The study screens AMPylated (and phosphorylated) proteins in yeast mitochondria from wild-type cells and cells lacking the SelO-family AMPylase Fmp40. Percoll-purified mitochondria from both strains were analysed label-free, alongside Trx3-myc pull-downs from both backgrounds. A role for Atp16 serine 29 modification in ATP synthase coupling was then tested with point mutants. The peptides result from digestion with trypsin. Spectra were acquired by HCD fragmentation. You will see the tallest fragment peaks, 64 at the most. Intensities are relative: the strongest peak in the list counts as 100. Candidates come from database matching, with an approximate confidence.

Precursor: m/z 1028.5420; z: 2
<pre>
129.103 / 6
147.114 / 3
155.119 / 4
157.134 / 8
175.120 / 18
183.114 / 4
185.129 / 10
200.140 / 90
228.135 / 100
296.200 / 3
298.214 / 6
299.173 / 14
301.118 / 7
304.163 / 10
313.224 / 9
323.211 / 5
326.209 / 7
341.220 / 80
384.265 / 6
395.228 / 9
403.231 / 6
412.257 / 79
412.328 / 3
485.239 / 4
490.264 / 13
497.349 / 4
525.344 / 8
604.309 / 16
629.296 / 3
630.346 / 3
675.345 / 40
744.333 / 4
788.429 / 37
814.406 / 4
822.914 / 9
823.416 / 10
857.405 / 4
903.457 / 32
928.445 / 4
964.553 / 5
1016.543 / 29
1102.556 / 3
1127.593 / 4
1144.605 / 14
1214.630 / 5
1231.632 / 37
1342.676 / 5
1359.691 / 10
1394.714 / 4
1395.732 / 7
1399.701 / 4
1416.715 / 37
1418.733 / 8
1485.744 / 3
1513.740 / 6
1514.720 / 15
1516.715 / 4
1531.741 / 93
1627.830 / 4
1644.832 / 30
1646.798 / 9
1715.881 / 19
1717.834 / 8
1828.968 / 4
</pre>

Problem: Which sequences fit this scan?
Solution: NILAIN[+0.9840]GQSQLDIANSVER
Estimated probability: 0.99

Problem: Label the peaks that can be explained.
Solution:
m/z 157.134: internal LA-CO
m/z 175.120: y1+
m/z 185.129: internal LA
m/z 200.140: a2+
m/z 228.135: b2+
m/z 298.214: internal ILA
m/z 299.173: internal IAN
m/z 301.118: internal N[+0.9840]GQ
m/z 304.163: y2+
m/z 313.224: a3+
m/z 323.211: b3-H2O+
m/z 341.220: b3+
m/z 384.265: a4+
m/z 395.228: b4-NH3+
m/z 403.231: y3+
m/z 412.257: b4+
m/z 490.264: y4+
m/z 497.349: a5+
m/z 525.344: b5+
m/z 604.309: y5+
m/z 675.345: y6+
m/z 788.429: y7+
m/z 814.406: y15-NH3++
m/z 822.914: y15++
m/z 823.416: y15++ isotope
m/z 903.457: y8+
m/z 1016.543: y9+
m/z 1144.605: y10+
m/z 1231.632: y11+
m/z 1342.676: y12-NH3+
m/z 1359.691: y12+
m/z 1416.715: y13+
m/z 1513.740: y14-H2O+
m/z 1514.720: y14-NH3+
m/z 1531.741: y14+
m/z 1644.832: y15+

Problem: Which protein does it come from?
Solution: Altered inheritance of mitochondria protein 24, mitochondrial (AIM24, P47127), residues 228 to 246.

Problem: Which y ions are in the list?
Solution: y1, y2, y3, y4, y5, y6, y7, y8, y9, y10, y11, y12, y13, y14 and y15.